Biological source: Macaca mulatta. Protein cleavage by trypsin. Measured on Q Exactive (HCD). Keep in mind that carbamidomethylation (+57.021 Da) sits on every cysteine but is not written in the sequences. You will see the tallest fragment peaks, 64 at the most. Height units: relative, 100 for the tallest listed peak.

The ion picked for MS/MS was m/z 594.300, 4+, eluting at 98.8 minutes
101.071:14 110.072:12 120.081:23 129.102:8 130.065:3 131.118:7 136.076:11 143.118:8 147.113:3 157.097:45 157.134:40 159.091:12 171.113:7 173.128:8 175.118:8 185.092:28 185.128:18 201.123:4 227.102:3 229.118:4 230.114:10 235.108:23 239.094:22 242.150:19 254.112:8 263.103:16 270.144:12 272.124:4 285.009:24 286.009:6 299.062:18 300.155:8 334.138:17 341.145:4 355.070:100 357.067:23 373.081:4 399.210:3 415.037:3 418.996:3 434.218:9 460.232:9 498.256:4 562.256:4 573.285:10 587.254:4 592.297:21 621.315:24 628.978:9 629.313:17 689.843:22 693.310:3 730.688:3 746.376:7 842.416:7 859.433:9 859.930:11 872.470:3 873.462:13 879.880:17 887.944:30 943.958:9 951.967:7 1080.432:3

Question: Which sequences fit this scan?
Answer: SPSSLQGPELHGWRPPVDCVR, probability 99%

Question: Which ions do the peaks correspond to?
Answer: [(101.071, "imm. Q"), (110.072, "imm. H"), (157.097, "a2"), (159.091, "imm. W"), (175.118, "y1"), (185.092, "b2"), (254.112, "b3-H2O"), (272.124, "b3"), (341.145, "b4-H2O"), (434.218, "y3"), (460.232, "y11+++"), (573.285, "y14+++"), (592.297, "y15+++"), (621.315, "y10++"), (689.843, "y11++"), (746.376, "y12++"), (842.416, "y7"), (859.433, "y14++"), (859.930, "y14++ M+1"), (887.944, "y15++"), (951.967, "y16++")]

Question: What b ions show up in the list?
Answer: b2 and b3.

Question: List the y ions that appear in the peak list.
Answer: y1, y3, y7, y10, y11, y12, y14, y15 and y16.